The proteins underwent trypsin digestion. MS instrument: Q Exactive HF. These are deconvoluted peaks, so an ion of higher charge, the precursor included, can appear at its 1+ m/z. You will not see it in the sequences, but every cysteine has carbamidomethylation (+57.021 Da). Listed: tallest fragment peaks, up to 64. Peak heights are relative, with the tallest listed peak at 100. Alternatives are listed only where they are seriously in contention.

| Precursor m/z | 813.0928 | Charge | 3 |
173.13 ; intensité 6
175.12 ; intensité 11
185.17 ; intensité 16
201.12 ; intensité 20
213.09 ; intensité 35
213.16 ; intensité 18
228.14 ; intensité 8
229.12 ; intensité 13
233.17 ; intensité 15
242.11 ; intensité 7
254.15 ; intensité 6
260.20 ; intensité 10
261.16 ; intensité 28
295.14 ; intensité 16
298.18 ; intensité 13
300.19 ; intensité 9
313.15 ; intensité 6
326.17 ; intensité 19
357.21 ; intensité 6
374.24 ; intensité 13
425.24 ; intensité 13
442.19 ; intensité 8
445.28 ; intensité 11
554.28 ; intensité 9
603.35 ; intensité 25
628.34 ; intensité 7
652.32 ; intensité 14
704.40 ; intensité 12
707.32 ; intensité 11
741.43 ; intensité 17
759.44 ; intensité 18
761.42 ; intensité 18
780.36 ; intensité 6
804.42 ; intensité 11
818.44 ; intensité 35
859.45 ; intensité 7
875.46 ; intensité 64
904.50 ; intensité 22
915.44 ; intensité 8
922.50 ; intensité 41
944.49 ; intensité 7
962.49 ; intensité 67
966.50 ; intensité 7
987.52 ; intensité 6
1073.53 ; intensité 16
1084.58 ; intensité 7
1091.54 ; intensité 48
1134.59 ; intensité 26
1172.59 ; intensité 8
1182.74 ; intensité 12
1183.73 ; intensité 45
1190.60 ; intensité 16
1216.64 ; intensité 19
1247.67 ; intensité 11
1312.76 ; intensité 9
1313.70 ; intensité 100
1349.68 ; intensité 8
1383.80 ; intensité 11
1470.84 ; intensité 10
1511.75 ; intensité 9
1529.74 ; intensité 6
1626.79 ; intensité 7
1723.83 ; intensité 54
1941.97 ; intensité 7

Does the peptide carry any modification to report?
No, nothing to report.

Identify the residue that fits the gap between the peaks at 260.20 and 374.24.
Observed difference: 114.04. Matching residue: asparagine (N). Residue mass: 114.04.

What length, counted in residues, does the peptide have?
24 residues long.

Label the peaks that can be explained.
ion	m/z
y2 +IK	260.20
y3 +N	374.24
y4 +A	445.28
y6 +GT	603.35
y7 +T	704.40
y8 +G	761.42
y9 +G	818.44
y10 +G	875.46
y11 +S	962.49
y12 +E	1091.54
y13 +V	1190.60
b2 +FL	261.16
b7	759.44
b8 +Y	922.50
b10 +PD	1134.59
b11 +I	1247.67
y3-NH3	357.21
y11-H2O	944.49
y12-H2O	1073.53
y13-H2O	1172.59
y20-H2O²⁺	966.50
b6-H2O	628.34
b7-H2O	741.43
b8-H2O	904.50
a2	233.17
int LV-CO	185.17
int DI-CO	201.12
int PD	213.09
int LV	213.16
int VQ	228.14
int DI	229.12
int PDI	326.17
int PDIV	425.24
int PDIVE	554.28

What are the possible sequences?
FLVQGTLYPDIVESGGGTGTANIK
How sure: almost certain

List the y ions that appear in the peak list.
y2, y3, y4, y6, y7, y8, y9, y10, y11, y12 and y13.

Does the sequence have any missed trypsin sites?
Missed sites: 0.

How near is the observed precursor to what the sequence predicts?
The theoretical m/z is 813.0918, which gives an error of +1.2 ppm.